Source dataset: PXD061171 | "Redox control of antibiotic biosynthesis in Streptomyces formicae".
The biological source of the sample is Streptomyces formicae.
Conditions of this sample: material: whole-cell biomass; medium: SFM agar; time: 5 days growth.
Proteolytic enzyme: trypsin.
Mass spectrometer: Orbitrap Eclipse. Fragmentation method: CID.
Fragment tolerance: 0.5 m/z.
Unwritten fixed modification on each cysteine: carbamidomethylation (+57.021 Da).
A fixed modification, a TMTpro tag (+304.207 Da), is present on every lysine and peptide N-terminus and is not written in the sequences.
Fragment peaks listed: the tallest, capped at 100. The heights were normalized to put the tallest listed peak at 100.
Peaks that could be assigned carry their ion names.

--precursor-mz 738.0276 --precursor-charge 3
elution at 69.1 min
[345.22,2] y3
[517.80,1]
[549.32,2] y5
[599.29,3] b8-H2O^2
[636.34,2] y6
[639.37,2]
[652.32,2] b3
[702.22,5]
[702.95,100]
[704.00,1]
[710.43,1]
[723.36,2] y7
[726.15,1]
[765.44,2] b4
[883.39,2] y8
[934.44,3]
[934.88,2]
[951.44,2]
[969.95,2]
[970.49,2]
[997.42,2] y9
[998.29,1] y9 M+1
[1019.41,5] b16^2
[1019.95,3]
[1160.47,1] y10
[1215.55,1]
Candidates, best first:
1. M[+15.9949]TVLGETYNCSSGFAVR (90%)
Error: -0.7 ppm | Bonds covered: 10 of 16 | Protein: Streptogrisin-C (Serine protease C) (SGPC) (KY5_0717, A0A291Q2M1) | Protein positions: 45-61 | Taxon: Streptomyces formicae | Measured neutral mass: 2211.061 Da | Stretches of unproven order: M1-V3, G5-T7, G13-F14, A15-V16